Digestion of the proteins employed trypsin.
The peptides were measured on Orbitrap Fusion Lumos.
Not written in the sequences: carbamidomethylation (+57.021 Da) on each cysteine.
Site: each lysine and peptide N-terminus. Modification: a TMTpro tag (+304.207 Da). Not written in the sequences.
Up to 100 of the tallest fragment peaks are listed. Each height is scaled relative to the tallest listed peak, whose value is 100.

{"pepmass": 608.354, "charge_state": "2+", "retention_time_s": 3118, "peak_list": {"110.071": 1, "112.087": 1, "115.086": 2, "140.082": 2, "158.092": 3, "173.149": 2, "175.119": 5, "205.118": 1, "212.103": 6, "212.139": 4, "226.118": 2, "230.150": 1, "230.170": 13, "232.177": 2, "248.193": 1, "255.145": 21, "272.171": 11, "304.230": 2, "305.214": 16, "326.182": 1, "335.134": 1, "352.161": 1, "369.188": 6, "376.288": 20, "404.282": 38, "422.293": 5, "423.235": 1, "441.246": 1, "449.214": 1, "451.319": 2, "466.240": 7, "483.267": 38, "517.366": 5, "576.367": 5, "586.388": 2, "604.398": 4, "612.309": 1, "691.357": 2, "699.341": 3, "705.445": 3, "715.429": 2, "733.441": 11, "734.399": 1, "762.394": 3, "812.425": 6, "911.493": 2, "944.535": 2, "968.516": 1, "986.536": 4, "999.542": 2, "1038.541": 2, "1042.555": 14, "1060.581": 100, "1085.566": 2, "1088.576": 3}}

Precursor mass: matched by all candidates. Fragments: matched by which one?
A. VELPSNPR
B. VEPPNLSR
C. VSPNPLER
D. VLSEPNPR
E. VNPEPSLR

D fits best. b and y ions matched in the spectrum: 5 for A, 3 for B, 3 for C, 11 for D and 3 for E.

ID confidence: 99%
Peak labels: b1 = 404.282; y4 = 483.267; y2-NH3 = 255.145; a1 = 376.288; cleaved tag = 305.214; b4 = 733.441; y2 = 272.171; y4-NH3 = 466.240; y3-NH3 = 369.188; y7 = 812.425; PN internal = 212.103; b2 = 517.366; y1 = 175.119; b3 = 604.398; y6 = 699.341; a4 = 705.445; y1-NH3 = 158.092; b6 = 944.535; b3-H2O = 586.388; b4-H2O = 715.429; y5 = 612.309; R-NH3 immonium = 112.087